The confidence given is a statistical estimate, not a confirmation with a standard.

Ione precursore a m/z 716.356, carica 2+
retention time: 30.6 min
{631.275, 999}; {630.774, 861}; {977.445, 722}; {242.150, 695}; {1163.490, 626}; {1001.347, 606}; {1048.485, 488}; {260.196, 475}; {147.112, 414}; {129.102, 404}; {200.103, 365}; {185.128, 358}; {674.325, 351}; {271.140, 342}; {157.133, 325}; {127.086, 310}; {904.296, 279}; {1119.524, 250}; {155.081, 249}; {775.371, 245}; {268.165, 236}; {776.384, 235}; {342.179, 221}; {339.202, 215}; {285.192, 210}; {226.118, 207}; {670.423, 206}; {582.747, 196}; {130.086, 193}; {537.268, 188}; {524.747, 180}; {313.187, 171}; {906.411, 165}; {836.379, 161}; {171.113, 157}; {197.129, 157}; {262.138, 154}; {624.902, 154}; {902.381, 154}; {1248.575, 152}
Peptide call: LAGAAAAMTHFQDK - 0.99
Matched intensity: 48%
Bond coverage: 11 of 13
Measured neutral mass: 1430.697 Da
Order not fixed by the main ion series: L1-A2, F11-Q12
What each peak is: y1-H2O 129.102, y1-NH3 130.086, y1 147.112, a2 157.133, b2 185.128, int. AGA 200.103, b3 242.150, y2 262.138, int. AGAA 271.140, a4 285.192, b4 313.187, y9++ 524.747, y4 537.268, y5 674.325, y6 775.371, y7 906.411, y8 977.445, y9 1048.485, y10 1119.524

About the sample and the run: Cleaved with trypsin. Run on Orbitrap Fusion.